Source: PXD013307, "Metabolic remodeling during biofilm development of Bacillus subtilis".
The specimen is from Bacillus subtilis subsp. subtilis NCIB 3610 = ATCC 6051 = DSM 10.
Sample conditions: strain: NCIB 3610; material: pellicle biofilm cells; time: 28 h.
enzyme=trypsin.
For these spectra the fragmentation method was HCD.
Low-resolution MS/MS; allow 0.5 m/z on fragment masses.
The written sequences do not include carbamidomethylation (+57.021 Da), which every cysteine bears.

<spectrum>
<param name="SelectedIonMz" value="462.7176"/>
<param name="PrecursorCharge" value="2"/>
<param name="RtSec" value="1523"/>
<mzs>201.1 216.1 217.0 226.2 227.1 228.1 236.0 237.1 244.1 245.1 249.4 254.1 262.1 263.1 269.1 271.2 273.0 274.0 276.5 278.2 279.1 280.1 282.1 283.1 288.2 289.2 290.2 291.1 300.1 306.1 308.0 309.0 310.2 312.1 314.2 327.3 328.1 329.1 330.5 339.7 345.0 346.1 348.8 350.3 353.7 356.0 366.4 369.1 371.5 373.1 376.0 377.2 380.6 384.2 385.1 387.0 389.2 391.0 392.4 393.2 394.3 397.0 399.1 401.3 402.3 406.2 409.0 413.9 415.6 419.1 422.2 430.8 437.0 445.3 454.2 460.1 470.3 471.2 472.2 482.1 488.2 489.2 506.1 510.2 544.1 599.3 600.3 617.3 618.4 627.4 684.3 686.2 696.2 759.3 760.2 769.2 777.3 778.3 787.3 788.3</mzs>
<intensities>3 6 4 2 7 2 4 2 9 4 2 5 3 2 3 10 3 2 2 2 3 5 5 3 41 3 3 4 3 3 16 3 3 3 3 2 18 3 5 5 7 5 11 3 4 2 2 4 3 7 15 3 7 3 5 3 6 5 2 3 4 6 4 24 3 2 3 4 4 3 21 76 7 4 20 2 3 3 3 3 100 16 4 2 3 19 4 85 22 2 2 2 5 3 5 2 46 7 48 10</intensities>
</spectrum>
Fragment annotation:
  288.2 y2 +LR
  401.3 y3 +L
  488.2 y4 +S
  617.3 y5 +E
  777.3 y6 +C
  308.0 b2 +M(+15.99)C
  437.0 b3 +E
  271.2 y2-NH3
  384.2 y3-NH3
  470.3 y4-H2O
  599.3 y5-H2O
  419.1 b3-H2O
  506.1 b4-H2O
  409.0 a3
  402.3 y3 isotope
  489.2 y4 isotope
  618.4 y5 isotope
  778.3 y6 isotope
Top hit: M(+15.99)CESLLR [99%]
Mods: oxidation on M1
Molecular formula: C36H65N11O13S2
Intensity explained: 46%
Bond coverage: 5 of 6
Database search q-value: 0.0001
Organism: Bacillus subtilis
Neutral mass: 923.421 Da